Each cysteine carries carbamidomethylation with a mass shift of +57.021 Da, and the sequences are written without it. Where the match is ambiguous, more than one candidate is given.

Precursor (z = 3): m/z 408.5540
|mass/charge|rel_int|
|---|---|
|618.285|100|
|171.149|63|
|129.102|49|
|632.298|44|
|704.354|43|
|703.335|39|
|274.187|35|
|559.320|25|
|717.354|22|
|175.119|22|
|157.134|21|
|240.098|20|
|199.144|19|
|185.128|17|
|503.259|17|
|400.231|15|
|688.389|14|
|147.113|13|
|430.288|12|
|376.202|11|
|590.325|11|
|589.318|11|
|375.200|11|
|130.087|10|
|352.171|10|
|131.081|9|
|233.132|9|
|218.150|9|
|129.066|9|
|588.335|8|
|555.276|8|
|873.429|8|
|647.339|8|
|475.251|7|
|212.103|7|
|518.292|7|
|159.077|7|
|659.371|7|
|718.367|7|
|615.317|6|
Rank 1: KVM[+15.9949]TGVAM[+15.9949]GVAK
Assignment confidence: 90%
Modifications: oxidation on M3 and oxidation on M8; Formula: C51H94N14O16S2; Monoisotopic mass: 1222.6414 Da; Precursor mass error: -1.0 ppm; Share of listed intensity explained: 13%; Bonds covered: 3 of 11
Peak identities:
ion	m/z
y(1)-H2O+	129.102
y(1)+	147.113
b(3)+	375.200
y(1)-NH3+	130.087
y(2)+	218.150
b(6)-NH3+	615.317

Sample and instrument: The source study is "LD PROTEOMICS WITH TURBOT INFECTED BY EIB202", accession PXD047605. Sample species: Scophthalmus maximus. Sample conditions: material: liver lipid droplets; time: 48 hours post-injection; treatment: PBS injection (control). The enzyme used for digestion was trypsin. The mass spectrometer used was Q Exactive HF, with HCD as the fragmentation method.